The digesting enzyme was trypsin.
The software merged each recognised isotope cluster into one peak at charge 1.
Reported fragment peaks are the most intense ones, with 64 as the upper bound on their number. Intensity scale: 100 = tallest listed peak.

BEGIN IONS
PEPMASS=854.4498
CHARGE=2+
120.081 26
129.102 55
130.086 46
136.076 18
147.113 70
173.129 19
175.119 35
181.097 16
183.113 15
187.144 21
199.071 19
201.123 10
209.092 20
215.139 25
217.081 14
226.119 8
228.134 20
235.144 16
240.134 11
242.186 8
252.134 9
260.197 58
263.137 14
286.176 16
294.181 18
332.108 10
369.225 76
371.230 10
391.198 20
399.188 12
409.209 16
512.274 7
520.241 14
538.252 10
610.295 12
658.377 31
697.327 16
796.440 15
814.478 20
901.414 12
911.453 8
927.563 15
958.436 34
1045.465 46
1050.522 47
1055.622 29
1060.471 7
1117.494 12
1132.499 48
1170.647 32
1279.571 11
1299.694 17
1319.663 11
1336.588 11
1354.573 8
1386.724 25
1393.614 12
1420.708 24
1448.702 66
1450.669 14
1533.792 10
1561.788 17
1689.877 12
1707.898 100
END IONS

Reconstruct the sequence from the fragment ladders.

Since the precursor at m/z 854.4498 has charge 2+, its neutral mass is 1706.885 Da.

From the C-terminus, the y series, with water plus one proton (19.018) as its origin:
y1 147.113: +128.095 = K
y2 260.197: +113.084 = L/I
y? 658.377: +398.180 = a gap, not read here
y? 814.478: +156.101 = R
y? 927.563: +113.085 = L/I
y? 1055.622: +128.059 = Q
y? 1170.647: +115.025 = D
y? 1299.694: +129.047 = E
y? 1386.724: +87.030 = S
Mass difference, last y ion to MH+: 321.17 = a gap, not read here

Series: b; read from: N-terminus; start: a proton (1.007):
b2 209.092: +208.085 = a gap consistent with A + H
b4 409.209: +200.117 = a gap consistent with L/I + S, or T + V
b5 538.252: +129.043 = E
b? 1050.522: +512.270 = a gap, not read here
b? 1319.663: +269.141 = a gap, not read here
b? 1448.702: +129.039 = E
b? 1561.788: +113.086 = L/I
MH+ minus water minus the last b ion: 128.09 = K

b 209.092 plus y 1386.724 differs from the neutral mass plus two protons by 113.08 = L/I

So far the sequence reads [gap 208.085]LSEDQLR[gap 269.141]ELK, with masses in place of the unread parts. I and L are not distinguished.

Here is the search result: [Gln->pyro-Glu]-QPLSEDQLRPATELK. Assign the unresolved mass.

208.085 Da is [Gln->pyro-Glu]-QP, whose residues add up to 208.085.
269.141 Da is PAT, whose residues add up to 269.138.
The peptide's calculated mass is 1706.884 Da.

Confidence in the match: 0.99
Explained peaks: 129.102 = y1-H2O, 130.086 = y1-NH3, 147.113 = y1, 173.129 = LS-CO internal, 181.097 = a2, 183.113 = LS-H2O internal, 199.071 = SE-H2O internal, 201.123 = LS internal, 209.092 = b2, 217.081 = SE internal, 242.186 = y2-H2O, 260.197 = y2, 294.181 = a3, 332.108 = SED internal, 371.230 = y3-H2O, 391.198 = b4-H2O, 399.188 = PATE internal, 409.209 = b4, 512.274 = PATEL internal, 520.241 = b5-H2O, 538.252 = b5, 658.377 = y6, 814.478 = y7, 927.563 = y8, 1050.522 = b9, 1055.622 = y9, 1170.647 = y10, 1299.694 = y11, 1319.663 = b12, 1386.724 = y12, 1420.708 = a13, 1448.702 = b13, 1533.792 = a14, 1561.788 = b14, 1707.898 = prec